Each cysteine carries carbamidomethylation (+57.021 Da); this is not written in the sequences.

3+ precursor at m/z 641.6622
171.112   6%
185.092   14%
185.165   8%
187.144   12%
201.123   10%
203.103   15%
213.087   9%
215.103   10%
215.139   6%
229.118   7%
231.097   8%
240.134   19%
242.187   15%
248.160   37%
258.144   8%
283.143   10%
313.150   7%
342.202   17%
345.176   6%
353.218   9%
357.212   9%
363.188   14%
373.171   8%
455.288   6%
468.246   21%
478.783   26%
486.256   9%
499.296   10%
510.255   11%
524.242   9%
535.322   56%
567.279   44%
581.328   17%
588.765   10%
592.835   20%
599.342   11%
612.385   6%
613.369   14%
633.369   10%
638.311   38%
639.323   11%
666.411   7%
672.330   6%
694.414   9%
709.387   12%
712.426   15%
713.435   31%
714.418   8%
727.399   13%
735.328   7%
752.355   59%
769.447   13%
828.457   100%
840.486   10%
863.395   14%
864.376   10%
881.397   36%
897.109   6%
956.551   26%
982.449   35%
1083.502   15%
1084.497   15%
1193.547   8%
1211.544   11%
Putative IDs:
1. EKDLLIGATTENAGFDTK | 99%
Chemical formula: C83H135N21O31
Theoretical neutral mass: 1921.9633 Da
Precursor error: +0.8 ppm
Bonds covered: 15 of 17
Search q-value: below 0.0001
Source protein: FAD dependent oxidoreductase domain-containing protein (aq_707, O66924)
Protein positions: 243-260
Fragment matches: internal-IG at 171.11, internal-TT-H2O at 185.09, internal-DL-CO at 201.12, internal-TT at 203.10, internal-TE-H2O at 213.09, internal-DL at 229.12, internal-TE at 231.10, b2-H2O at 240.13, y2 at 248.16, b2 at 258.14, internal-DLL at 342.20, a3 at 345.18, internal-KDL at 357.21, y3 at 363.19, b3 at 373.17, internal-DLLI at 455.29, b4-H2O at 468.25, b4 at 486.26, y4 at 510.26, y5 at 567.28, b5-H2O at 581.33, b5 at 599.34, y6 at 638.31, b6-H2O at 694.41, b6 at 712.43, y7-NH3 at 735.33, y7 at 752.36, b7 at 769.45, b8 at 840.49, y8-H2O at 863.40, y8-NH3 at 864.38, y8 at 881.40, y9 at 982.45, y10 at 1083.50, y10 isotope at 1084.50, y12-H2O at 1193.55, y12 at 1211.54

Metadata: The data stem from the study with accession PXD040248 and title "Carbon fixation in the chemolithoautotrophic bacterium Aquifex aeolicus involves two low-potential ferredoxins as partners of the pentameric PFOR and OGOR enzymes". The sample originates from Aquifex aeolicus. Conditions of this sample: strain: VF5; material: cells; medium: SME mineral medium with H2/CO2 and thiosulfate; time: late exponential phase; extract: soluble fraction. Proteolysis was carried out with trypsin. Setup: Q Exactive, HCD.